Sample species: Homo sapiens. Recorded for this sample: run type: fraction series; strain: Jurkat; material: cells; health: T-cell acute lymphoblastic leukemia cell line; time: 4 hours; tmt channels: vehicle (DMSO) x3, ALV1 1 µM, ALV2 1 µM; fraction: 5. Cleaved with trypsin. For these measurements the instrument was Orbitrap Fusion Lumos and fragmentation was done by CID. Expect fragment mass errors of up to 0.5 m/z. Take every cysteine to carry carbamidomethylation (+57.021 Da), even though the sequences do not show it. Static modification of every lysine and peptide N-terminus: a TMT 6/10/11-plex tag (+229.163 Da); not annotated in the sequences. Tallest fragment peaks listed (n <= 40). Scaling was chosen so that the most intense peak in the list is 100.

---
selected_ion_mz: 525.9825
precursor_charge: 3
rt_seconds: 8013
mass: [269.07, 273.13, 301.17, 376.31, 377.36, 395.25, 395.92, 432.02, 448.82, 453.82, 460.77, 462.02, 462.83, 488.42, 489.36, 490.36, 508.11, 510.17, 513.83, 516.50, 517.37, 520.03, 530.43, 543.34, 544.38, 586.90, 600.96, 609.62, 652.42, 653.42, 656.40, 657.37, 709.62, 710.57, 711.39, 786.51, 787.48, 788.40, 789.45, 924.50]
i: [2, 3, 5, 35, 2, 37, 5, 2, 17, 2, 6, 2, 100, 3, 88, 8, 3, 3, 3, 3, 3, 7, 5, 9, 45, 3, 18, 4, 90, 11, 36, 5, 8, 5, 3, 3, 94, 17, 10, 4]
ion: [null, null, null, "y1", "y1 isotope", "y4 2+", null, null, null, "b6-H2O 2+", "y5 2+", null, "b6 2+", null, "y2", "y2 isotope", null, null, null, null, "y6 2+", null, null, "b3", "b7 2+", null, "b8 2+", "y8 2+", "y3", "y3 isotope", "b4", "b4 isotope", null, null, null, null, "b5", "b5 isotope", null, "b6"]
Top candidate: EALLMHYLK (high)
PTMs: only the fixed ones
Elemental formula: C68[13C]8H124N14[15N]2O17S
Calculated monoisotopic mass: 1574.9260 Da
Precursor mass error: -0.2 ppm
Bonds covered: 7 of 8
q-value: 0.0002
From protein: Zinc finger protein Rlf (RLF, Q13129)
Residues: 1142-1150
Organism: Homo sapiens
Precursor neutral mass: 1574.926 Da